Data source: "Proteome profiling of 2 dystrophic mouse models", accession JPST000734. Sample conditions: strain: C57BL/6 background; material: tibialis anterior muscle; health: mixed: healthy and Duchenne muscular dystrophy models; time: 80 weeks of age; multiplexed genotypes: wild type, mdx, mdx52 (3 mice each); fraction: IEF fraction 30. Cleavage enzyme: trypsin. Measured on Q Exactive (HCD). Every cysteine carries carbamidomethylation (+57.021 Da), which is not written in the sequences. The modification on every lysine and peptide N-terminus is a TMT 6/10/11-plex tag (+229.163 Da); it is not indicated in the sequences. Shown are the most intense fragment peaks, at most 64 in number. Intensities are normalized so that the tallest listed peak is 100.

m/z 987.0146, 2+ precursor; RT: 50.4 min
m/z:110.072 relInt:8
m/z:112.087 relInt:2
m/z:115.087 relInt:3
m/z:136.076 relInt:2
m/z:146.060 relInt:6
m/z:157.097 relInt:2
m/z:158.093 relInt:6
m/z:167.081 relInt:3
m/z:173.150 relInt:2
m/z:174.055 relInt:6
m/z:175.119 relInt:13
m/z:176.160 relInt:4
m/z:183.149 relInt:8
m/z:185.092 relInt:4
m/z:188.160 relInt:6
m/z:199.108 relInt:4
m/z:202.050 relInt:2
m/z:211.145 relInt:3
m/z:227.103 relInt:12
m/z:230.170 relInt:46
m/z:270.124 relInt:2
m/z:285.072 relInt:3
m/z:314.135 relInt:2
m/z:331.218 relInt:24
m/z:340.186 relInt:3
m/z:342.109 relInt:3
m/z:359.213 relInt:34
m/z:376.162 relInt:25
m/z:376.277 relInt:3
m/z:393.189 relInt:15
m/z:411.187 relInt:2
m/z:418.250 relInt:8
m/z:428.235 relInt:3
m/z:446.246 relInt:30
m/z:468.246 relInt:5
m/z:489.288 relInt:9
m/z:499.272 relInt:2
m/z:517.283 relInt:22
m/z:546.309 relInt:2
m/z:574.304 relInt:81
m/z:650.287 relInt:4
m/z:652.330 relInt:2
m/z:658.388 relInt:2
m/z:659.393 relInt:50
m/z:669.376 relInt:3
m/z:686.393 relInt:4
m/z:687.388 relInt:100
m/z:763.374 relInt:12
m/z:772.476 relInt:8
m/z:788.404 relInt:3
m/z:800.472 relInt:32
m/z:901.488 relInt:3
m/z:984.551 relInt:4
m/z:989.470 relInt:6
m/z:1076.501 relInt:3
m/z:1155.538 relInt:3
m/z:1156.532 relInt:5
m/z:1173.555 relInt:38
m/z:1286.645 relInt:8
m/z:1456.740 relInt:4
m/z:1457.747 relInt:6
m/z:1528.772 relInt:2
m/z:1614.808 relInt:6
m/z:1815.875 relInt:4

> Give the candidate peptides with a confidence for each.
ESAGLIPSPELQEW[Dioxidation]R (90%)

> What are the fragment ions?
687.388 → b5
574.304 → b4
659.393 → a5
230.170 → cleaved tag
1173.555 → y9
359.213 → b1
800.472 → b6
446.246 → b2
376.162 → y2-NH3
331.218 → a1
517.283 → b3
393.189 → y2
175.119 → y1
227.103 → int(PE)
763.374 → y5
489.288 → a3
183.149 → int(IP-CO)
1286.645 → y10
418.250 → a2
772.476 → a6
1614.808 → y14
1457.747 → y12 iso1
158.093 → y1-NH3
989.470 → y7
1156.532 → y9-NH3
468.246 → int(PELQ)
199.108 → int(PE-CO)
650.287 → y4
185.092 → int(PS)
984.551 → b8
1456.740 → y12
1076.501 → y8
211.145 → int(IP)
428.235 → b2-H2O
1155.538 → y9-H2O
340.186 → int(PEL)
669.376 → b5-H2O
167.081 → int(PS-H2O)
157.097 → int(PS-CO)
411.187 → int(PSPE)
499.272 → b3-H2O
314.135 → int(SPE)
652.330 → int(PSPELQ)
112.087 → R-NH3 immonium
546.309 → a4

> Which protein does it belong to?
55 kDa erythrocyte membrane protein (Mpp1, P70290), residues 213 to 227.